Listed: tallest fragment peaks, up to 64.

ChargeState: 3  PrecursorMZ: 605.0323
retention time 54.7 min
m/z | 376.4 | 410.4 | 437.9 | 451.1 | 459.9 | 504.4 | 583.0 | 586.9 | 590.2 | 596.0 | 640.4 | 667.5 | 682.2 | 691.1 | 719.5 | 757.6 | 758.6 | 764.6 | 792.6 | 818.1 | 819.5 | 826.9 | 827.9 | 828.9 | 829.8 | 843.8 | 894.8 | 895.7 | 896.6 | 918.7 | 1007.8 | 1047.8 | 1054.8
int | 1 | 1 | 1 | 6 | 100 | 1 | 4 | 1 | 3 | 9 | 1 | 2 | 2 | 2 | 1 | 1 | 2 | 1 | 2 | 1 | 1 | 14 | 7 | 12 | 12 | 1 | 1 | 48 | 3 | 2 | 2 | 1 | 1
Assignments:
459.9  y5^2
895.7  b5
896.6  b5+i
Sequences that fit:
1. [TMTpro]-AYQIDPTLRK[TMTpro]	probable, 90%
Formula: C70[13C]14H139N17[15N]4O22; Monoisotopic mass: 1812.0755 Da; Backbone bonds with an ion: 1 of 9; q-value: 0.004; Source protein: Activating signal cointegrator 1 complex subunit 3 (ASCC3, Q8N3C0); Position in protein: 939-948; Order not shown by the fragments: A1-D5, P6-K10

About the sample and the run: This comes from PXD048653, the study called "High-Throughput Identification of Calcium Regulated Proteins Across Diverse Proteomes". Species of origin: Homo sapiens. Proteome integral solubility alteration (PISA) thermal stability assays were used to find proteins whose thermostability changes with calcium, across human cell lysate, yeast lysate and mouse mitochondria. In these runs, HEK293T lysates treated with EGTA, calcium, magnesium or calcium plus magnesium were heated over a 42-62 °C gradient, and the soluble fractions were TMTpro-multiplexed and fractionated. Sample details: strain: HEK293T; material: cell lysate, soluble fraction after heating; treatment: thermal gradient 42-62 °C (PISA). Digestion protease: trypsin. Recorded with CID fragmentation (instrument: Orbitrap Eclipse). Expect fragment mass errors of up to 0.5 m/z.